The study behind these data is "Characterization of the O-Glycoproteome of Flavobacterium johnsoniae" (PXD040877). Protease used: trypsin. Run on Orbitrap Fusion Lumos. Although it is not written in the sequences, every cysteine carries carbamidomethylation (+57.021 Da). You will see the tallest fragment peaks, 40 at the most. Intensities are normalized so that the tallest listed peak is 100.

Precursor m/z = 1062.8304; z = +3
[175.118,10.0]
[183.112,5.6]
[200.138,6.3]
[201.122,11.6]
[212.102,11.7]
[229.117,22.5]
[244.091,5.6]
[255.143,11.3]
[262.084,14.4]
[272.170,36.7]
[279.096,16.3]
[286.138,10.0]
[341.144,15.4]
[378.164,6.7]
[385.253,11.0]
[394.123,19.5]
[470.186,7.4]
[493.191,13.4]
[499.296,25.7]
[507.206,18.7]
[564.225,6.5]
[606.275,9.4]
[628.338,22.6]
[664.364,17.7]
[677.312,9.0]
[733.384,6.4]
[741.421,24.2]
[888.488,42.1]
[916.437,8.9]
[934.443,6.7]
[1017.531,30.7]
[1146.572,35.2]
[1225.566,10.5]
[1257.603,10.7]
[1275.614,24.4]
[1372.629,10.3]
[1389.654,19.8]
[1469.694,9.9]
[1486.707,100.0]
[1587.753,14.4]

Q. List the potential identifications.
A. IDYDVAKEQYLNM(+15.99)TPNEEEFLENLPR
Match confidence: high, 99%

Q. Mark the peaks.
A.
y1	175.118
y2	272.170
y3	385.253
y4	499.296
y5	628.338
y6	741.421
y7	888.488
y8	1017.531
y9	1146.572
y10	1275.614
y11	1389.654
y12	1486.707
y13	1587.753
b2	229.117
b4	507.206
b5	606.275
b6	677.312
b8	934.443
b10	1225.566
y2-NH3	255.143
y10-H2O	1257.603
y11-NH3	1372.629
y12-NH3	1469.694
b8-H2O	916.437
a2	201.122
internal AK	200.138
internal PN	212.102
internal NE	244.091
internal NM(+15.99)	262.084
internal DY	279.096
internal DVA	286.138
internal PNE	341.144
internal YDV	378.164
internal DYD	394.123
internal PNEE	470.186
internal DYDV	493.191